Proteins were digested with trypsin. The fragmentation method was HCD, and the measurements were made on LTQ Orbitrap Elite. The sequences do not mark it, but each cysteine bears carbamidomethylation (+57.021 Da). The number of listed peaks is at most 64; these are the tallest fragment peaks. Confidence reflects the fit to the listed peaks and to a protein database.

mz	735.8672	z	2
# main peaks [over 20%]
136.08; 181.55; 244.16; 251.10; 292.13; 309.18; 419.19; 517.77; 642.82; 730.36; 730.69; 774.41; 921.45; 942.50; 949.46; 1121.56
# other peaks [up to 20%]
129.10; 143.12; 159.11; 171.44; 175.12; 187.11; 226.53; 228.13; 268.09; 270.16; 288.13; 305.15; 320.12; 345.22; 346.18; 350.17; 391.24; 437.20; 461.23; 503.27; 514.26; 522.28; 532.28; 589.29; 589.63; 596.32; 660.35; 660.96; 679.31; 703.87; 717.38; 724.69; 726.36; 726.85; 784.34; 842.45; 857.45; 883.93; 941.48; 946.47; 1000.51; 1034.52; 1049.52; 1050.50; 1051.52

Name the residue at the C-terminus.
R, arginine.

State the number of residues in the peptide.
14 residues.

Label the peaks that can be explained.
- 136.08: Y immonium
- 159.11: a(2)
- 175.12: y(1)
- 187.11: b(2)
- 251.10: internal-YS
- 345.22: y(3)
- 350.17: b(3)
- 419.19: b(4)-H2O
- 437.20: b(4)
- 461.23: y(9)(2+)
- 517.77: y(10)(2+)
- 532.28: b(5)-H2O
- 642.82: y(12)(2+)
- 660.35: y(6)
- 679.31: b(6)-H2O
- 703.87: p-CH4SO(2+)
- 717.38: y(7)
- 726.85: p-H2O(2+)
- 774.41: y(8)
- 857.45: y(9)-CH4SO
- 921.45: y(9)
- 1034.52: y(10)
- 1121.56: y(11)

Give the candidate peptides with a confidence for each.
SVYSIM[+15.9949]GGSIDGLR, 0.99